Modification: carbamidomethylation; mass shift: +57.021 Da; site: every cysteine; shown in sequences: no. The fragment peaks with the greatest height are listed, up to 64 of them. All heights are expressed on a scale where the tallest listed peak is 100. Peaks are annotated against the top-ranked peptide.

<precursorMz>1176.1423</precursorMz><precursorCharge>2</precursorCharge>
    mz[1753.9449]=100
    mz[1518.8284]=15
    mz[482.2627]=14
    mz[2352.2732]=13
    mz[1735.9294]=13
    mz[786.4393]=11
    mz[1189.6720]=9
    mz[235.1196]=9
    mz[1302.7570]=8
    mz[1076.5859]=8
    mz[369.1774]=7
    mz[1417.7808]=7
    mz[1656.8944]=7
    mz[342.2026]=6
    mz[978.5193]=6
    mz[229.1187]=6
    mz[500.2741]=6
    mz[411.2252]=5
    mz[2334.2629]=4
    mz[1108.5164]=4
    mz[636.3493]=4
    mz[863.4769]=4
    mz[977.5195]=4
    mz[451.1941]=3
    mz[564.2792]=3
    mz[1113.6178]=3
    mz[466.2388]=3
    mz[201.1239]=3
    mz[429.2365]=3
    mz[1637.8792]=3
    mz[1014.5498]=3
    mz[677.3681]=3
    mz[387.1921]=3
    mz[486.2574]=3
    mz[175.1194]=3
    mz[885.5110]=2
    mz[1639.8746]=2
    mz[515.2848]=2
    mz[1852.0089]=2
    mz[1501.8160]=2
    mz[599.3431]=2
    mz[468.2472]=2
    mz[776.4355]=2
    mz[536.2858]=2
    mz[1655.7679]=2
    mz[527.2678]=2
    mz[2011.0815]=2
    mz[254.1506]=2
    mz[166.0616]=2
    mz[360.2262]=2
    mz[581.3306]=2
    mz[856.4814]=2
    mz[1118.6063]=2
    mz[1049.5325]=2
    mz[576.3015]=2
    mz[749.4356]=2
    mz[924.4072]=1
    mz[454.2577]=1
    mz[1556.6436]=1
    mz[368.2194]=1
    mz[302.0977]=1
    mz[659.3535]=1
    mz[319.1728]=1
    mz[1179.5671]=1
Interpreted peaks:
  175.1194 y1 +R
  319.1728 y3 +GS
  466.2388 y4 +F
  636.3493 y6 +GI
  749.4356 y7 +L
  863.4769 y8 +N
  977.5195 y9 +N
  1076.5859 y10 +V
  1189.6720 y11 +L
  1302.7570 y12 +I
  1417.7808 y13 +D
  1518.8284 y14 +T
  1852.0089 y17 +VPH
  229.1187 b2 +DL
  342.2026 b3 +L
  429.2365 b4 +S
  500.2741 b5 +A
  599.3431 b6 +V
  1049.5325 b10
  1501.8160 y14-17
  1637.8792 y15-18
  1735.9294 y16-17
  411.2252 b4-18
  482.2627 b5-18
  581.3306 b6-18
  201.1239 a2
  451.1941 int(PHTD)
  564.2792 int(PHTDI)
  677.3681 int(PHTDIL)
Likeliest peptide: DLLSAVPHTDILVNNLGIFGSR
Estimated probability: 0.99
Calculated mass: 2350.2645 Da; Error: +2.4 ppm; Bond coverage: 17 of 21; From protein: 3-oxoacyl-[acyl-carrier-protein] reductase FabG (fabG15, A0ABY3ZCI7); Residues: 75-96; Residues whose order the peaks leave open: D1-L2, P7-H8, G17-I18, G20-S21

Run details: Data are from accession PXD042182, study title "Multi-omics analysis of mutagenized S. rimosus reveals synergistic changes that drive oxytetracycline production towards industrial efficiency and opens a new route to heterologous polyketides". The sample was sourced from Streptomyces rimosus subsp. rimosus. Experimental condition: material: cells. Enzyme: trypsin. Run on Q Exactive HF. Fragments with a clear isotope pattern were recalculated as singly charged ions.